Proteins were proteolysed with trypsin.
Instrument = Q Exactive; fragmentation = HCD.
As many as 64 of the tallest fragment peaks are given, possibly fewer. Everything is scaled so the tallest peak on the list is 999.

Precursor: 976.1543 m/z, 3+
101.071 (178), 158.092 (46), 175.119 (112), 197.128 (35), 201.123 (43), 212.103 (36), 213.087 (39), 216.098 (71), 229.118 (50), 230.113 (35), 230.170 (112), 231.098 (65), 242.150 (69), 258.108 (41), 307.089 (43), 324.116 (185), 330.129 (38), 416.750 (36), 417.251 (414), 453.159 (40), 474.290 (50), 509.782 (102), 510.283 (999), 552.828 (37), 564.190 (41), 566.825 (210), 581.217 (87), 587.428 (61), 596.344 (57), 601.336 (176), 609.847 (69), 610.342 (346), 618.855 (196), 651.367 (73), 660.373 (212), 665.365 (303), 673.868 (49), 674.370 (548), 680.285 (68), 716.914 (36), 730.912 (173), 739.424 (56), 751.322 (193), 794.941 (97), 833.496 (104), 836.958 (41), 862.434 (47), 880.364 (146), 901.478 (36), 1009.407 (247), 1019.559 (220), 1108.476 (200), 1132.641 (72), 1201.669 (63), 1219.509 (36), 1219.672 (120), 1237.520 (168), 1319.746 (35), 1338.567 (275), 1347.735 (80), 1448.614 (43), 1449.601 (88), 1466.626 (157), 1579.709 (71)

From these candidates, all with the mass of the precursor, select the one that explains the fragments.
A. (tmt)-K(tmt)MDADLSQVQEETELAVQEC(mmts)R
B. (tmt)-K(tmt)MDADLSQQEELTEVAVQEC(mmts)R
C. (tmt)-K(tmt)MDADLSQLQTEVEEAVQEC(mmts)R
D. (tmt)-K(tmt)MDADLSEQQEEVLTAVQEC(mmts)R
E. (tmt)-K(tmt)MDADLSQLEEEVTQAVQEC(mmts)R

Result: C, (tmt)-K(tmt)MDADLSQLQTEVEEAVQEC(mmts)R. For the b and y ions, the match counts are 18 for A, 18 for B, 26 for C, 15 for D and 20 for E.

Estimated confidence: high, 99%
Annotated peaks: 175.119 y1 +R, 324.116 y2 +C(mmts), 453.159 y3 +E, 581.217 y4 +Q, 680.285 y5 +V, 751.322 y6 +A, 880.364 y7 +E, 1009.407 y8 +E, 1108.476 y9 +V, 1237.520 y10 +E, 1338.567 y11 +T, 1466.626 y12 +Q, 1579.709 y13 +L, 587.428 b1 +(tmt)-K(tmt), 833.496 b3 +MD, 417.251 b3^2+, 1019.559 b5 +AD, 510.283 b5^2+, 1132.641 b6 +L, 566.825 b6^2+, 1219.672 b7 +S, 610.342 b7^2+, 1347.735 b8 +Q, 674.370 b8^2+, 730.912 b9^2+ +L, 794.941 b10^2+ +Q, 158.092 y1-NH3, 307.089 y2-NH3, 564.190 y4-NH3, 1219.509 y10-H2O, 1448.614 y12-H2O, 1449.601 y12-NH3, 1201.669 b7-H2O, 601.336 b7-H2O^2+, 665.365 b8-H2O^2+, 836.958 b11-NH3^2+, 901.478 b12-NH3^2+, 1319.746 a8, 201.123 int LS, 212.103 int QT-H2O, 213.087 int TE-H2O, 216.098 int SQ, 229.118 int DL, 230.113 int QT, 231.098 int TE, 242.150 int QL, 258.108 int QE, 330.129 int EEA, 101.071 imm(Q), 230.170 intact tag